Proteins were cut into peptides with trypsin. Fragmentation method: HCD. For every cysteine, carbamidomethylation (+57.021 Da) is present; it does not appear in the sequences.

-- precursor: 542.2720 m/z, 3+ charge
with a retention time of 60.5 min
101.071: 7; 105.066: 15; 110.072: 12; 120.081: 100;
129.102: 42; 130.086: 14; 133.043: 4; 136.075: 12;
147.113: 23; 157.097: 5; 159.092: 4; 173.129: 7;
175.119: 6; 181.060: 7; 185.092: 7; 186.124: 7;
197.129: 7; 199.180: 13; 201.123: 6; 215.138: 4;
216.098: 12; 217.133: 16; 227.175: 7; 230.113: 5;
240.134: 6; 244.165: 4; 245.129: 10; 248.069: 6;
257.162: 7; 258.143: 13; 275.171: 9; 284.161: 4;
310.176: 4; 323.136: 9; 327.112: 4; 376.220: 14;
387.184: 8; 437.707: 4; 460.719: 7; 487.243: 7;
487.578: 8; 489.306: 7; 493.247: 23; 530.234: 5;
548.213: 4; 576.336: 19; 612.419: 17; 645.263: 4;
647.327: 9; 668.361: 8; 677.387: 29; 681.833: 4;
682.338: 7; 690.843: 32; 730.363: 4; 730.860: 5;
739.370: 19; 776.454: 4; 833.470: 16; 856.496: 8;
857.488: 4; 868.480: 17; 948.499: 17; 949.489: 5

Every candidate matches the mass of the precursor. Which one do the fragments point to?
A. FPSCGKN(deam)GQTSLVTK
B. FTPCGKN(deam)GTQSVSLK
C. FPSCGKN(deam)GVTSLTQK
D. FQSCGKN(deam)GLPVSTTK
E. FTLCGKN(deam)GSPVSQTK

Best fit: C

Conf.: very high, 99%
Peak annotations:
imm(Q): 101.071
imm(F): 120.081
y1-18: 129.102
y1-17: 130.086
imm(C(cam)): 133.043
y1: 147.113
internal-GV: 157.097
internal-VT-28: 173.129
internal-PS: 185.092
internal-GK: 186.124
internal-LT-18: 197.129
internal-VT: 201.123
internal-LT: 215.138
a2: 217.133
internal-TQ: 230.113
b2: 245.129
internal-SC: 248.069
y2-18: 257.162
y2-17: 258.143
y2: 275.171
y3: 376.220
y4: 489.306
y14^3: 493.247
y5: 576.336
internal-PSCGKN(deam): 645.263
y12^2: 647.327
y6: 677.387
y13-18^2: 681.833
y13-17^2: 682.338
y13^2: 690.843
y14-18^2: 730.363
y14-18^2 iso1: 730.860
y14^2: 739.370
y7: 776.454
y8: 833.470
y9: 948.499